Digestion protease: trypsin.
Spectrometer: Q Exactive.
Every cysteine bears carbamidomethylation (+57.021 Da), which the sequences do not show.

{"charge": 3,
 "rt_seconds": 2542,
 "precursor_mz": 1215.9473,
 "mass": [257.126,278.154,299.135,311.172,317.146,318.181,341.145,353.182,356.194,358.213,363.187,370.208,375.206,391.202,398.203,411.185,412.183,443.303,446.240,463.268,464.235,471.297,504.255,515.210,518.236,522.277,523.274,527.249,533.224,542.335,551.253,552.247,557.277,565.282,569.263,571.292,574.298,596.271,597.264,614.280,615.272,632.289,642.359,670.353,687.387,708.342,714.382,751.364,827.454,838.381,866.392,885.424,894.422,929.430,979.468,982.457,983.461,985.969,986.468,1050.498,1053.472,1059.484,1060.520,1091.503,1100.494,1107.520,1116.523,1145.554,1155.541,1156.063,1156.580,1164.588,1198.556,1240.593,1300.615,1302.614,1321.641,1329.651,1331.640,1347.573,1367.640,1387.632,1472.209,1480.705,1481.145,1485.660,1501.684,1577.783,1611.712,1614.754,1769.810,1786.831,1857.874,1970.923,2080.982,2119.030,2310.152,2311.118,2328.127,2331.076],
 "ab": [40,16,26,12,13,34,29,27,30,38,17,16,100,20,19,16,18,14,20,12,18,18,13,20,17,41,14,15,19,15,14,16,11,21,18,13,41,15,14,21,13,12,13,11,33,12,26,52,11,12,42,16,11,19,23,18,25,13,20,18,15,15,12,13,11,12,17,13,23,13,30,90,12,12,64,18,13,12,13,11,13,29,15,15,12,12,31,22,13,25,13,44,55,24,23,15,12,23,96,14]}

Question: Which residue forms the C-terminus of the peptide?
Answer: K, lysine.

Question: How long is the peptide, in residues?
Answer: Residue count: 33.

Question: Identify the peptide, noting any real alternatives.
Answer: AFVQQLSETNTVPLFLAGDLNSPSHLDWTTDTK (very likely, 90%)

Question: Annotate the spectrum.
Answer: 257.126 is int. QQ, 299.135 is int. NSP, 317.146 is int. TNT, 318.181 is b3, 356.194 is int. VQQ, 358.213 is int. PLF, 363.187 is y3, 370.208 is int. QQL, 446.240 is b4, 464.235 is y4, 471.297 is int. PLFL, 542.335 is int. PLFLA, 557.277 is b5-NH3, 565.282 is y5, 574.298 is b5, 670.353 is b6-NH3, 687.387 is b6, 751.364 is y6, 866.392 is y7, 929.430 is y17^2, 979.468 is y8, 985.969 is y18^2, 986.468 is y18^2 13C, 1050.498 is y19-H2O^2, 1107.520 is y20-NH3^2, 1116.523 is y9, 1156.063 is y21-NH3^2, 1164.588 is y21^2, 1300.615 is y11, 1321.641 is y24^2, 1387.632 is y12, 1501.684 is y13, 1614.754 is y14, 1769.810 is y16-NH3, 1786.831 is y16, 1857.874 is y17, 1970.923 is y18, 2310.152 is y21-H2O, 2311.118 is y21-NH3, 2328.127 is y21

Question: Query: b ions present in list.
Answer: b3, b4, b5 and b6.

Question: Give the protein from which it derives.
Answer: BPTI/Kunitz inhibitor domain-containing protein (M514_09246, A0A085NLD9), residues 1840 to 1872.

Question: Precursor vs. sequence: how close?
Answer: Error in ppm: +5.5 (calculated m/z 1215.9406).